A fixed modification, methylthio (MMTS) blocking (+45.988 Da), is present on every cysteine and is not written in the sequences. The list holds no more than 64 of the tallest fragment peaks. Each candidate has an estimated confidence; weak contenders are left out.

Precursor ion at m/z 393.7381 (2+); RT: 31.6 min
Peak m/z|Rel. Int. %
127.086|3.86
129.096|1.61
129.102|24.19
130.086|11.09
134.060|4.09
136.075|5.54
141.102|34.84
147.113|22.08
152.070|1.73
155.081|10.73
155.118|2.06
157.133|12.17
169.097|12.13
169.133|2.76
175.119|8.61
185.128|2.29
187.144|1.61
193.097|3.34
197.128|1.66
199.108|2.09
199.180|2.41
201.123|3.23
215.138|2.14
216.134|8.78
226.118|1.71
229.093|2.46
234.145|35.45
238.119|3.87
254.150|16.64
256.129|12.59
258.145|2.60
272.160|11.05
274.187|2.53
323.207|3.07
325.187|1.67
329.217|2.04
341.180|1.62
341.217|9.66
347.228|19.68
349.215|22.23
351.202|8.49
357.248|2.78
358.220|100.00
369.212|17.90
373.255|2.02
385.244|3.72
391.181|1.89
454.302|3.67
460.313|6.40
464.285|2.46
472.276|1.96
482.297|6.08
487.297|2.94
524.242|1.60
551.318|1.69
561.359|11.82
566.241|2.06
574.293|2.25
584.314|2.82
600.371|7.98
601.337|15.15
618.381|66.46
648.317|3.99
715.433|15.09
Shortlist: {"APGTIISK": "99%"}
Monoisotopic mass: 785.4647 Da
Precursor mass error: -3.9 ppm
Intensity explained: 80%
Backbone bonds with an ion: 7 of 7
Residues whose order the peaks leave open: none
Identified fragments:
mz,ion
127.086,internal PG-CO
129.102,y1-H2O
130.086,y1-NH3
141.102,a2
147.113,y1
155.081,internal PG
169.097,b2
187.144,internal TI-CO
197.128,internal TI-H2O
201.123,internal IS
215.138,internal TI
216.134,y2-H2O
226.118,b3
234.145,y2
238.119,internal PGT-H2O
254.150,internal GTI-H2O
256.129,internal PGT
272.160,internal GTI
329.217,y3-H2O
347.228,y3
349.215,y7-H2O^2
358.220,y7^2
369.212,internal PGTI
385.244,internal GTII
460.313,y4
482.297,internal PGTII
561.359,y5
600.371,y6-H2O
618.381,y6
715.433,y7

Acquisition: Sampled organism(s): Marchantia polymorpha. The protease used was trypsin. MS2 spectra: HCD, acquired on Orbitrap Exploris 480.